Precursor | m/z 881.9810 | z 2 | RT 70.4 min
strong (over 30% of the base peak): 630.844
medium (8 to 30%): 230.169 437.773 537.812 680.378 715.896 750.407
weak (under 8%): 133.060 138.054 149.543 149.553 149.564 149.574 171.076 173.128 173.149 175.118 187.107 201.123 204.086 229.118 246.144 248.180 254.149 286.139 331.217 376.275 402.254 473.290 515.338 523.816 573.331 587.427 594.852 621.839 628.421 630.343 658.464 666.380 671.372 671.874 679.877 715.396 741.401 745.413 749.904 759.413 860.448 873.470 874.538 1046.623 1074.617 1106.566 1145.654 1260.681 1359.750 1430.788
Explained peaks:
y1 133.060
y2 246.144
b1 587.427
b2 658.464
b4 874.538
b6 1074.617
b6++ 537.812
b7 1145.654
b7++ 573.331
b8 1260.681
b8++ 630.844
b9 1359.750
b9++ 680.378
b10 1430.788
b10++ 715.896
b11++ 759.413
y2-NH3 229.118
b8-H2O++ 621.839
b9-H2O++ 671.372
b11-H2O++ 750.407
a6 1046.623
parent-NH3++ 873.470
int. SL-CO 173.128
int. SL 201.123
int. ADV 286.139
tag ion 230.169
b9-H2O++ 13C 671.874
Plausible peptides: {"[TMT6plex]-K[TMT6plex]ATDAEADVASLN": "99%"}
Modifications: a TMT 6/10/11-plex tag on the N-terminus and a TMT 6/10/11-plex tag on K1 | Elemental formula: C69[13C]8H129N17[15N]2O27 | Explained intensity: 76% | Measured neutral mass: 1761.947 Da | Peptide ends: one end was not made by the enzyme | Stretches of unproven order: T3-D4, A5-E6

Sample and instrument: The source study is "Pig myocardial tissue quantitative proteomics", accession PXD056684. The sample material stems from Sus scrofa domesticus. The sample: strain: Large White; material: myocardial tissue. Digestion enzyme: trypsin. The fragmentation method was HCD, and the measurements were made on Orbitrap Fusion.